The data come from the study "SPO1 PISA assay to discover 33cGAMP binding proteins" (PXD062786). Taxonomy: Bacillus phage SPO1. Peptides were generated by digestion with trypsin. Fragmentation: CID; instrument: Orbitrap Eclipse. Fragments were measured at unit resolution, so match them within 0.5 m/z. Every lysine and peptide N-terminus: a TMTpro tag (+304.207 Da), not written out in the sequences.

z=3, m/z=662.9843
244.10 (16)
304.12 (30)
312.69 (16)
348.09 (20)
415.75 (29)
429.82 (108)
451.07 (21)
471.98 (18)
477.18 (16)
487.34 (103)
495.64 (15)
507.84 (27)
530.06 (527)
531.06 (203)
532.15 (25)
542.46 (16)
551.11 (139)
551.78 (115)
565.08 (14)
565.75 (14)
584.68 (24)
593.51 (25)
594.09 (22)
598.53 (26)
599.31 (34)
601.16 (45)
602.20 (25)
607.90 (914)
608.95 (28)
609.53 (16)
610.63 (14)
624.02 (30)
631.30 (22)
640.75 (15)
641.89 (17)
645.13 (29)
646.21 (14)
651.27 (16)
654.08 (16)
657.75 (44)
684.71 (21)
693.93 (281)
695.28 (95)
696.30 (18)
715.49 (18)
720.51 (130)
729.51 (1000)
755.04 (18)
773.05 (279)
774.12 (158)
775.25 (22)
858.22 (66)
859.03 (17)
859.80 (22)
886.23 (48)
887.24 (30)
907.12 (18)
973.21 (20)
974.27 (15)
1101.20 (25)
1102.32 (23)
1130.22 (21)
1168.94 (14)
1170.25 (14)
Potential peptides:
  TAM[Oxidation]AYDQIDGAPEER - 99%
Formula: C77[13C]7H132N20[15N]2O31S; Theoretical neutral mass: 1985.9325 Da; Backbone bonds with an ion: 9 of 14; Observed mass: 1985.931 Da; Peptide ends: one end was not made by the enzyme; Residues whose order the peaks leave open: T1-M3, D9-G10, P12-E13, E14-R15
Ions assigned:
304.12: y2
429.82: b5++
487.34: b6++
507.84: y9++
530.06: y4
531.06: y4 M+1
551.11: b7++
601.16: y5
607.90: b8++
624.02: b3
684.71: b10-H2O++
693.93: b10++
695.28: b4
696.30: b4 M+1
720.51: b11-H2O++
729.51: b11++
773.05: y7
774.12: y7 M+1
858.22: b5
859.03: b5 M+1
886.23: y8
887.24: y8 M+1
973.21: b6
974.27: b6 M+1
1101.20: b7